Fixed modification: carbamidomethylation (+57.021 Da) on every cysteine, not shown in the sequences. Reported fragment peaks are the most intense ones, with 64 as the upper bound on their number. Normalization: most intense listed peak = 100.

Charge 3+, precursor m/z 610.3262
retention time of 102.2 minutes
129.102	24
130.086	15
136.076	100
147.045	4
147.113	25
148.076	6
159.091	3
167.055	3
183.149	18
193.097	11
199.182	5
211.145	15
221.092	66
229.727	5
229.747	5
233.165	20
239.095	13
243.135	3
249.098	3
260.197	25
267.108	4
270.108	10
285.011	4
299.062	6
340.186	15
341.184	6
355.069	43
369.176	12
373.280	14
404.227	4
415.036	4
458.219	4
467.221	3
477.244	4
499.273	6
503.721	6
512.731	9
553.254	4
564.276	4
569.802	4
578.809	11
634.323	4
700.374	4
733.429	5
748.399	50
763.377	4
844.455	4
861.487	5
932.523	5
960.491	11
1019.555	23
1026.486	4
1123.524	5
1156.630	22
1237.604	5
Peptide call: YGLPLEHSAQCTVLLK - 99%
Modifications: only the fixed ones
Calculated mass: 1827.9553 Da
Bond coverage: 10 of 15
Source protein: Putative stoned B-like protein (unc-41, P90761)
Residues: 1237-1252
Protein's organism: Caenorhabditis elegans
Observed mass: 1827.957 Da
Order not shown by the fragments: Y1-G2, P4-E6, C11-V13
Fragment annotation: {"Y immonium": 136.076, "b2": 221.092, "y13^2": 748.399, "y1": 147.113, "y2": 260.197, "y1-18": 129.102, "y9": 1019.555, "internal LP-28": 183.149, "internal LP": 211.145, "y1-17": 130.086, "internal PLE": 340.186, "y3": 373.280, "y10^2": 578.809, "a2": 193.097, "y13^3": 499.273, "y8": 932.523, "y7": 861.487, "y6": 733.429, "internal EH": 267.108, "y7-17": 844.455, "internal PLEH": 477.244, "y10-18^2": 569.802, "internal PLEHS": 564.276, "y11-18^2": 634.323, "internal EH-18": 249.098, "internal LEHS": 467.221, "internal LE": 243.135}

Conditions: The analysed material came from Caenorhabditis elegans. Proteins were cut into peptides with trypsin. The mass spectrometer used was Q Exactive HF, with HCD as the fragmentation method.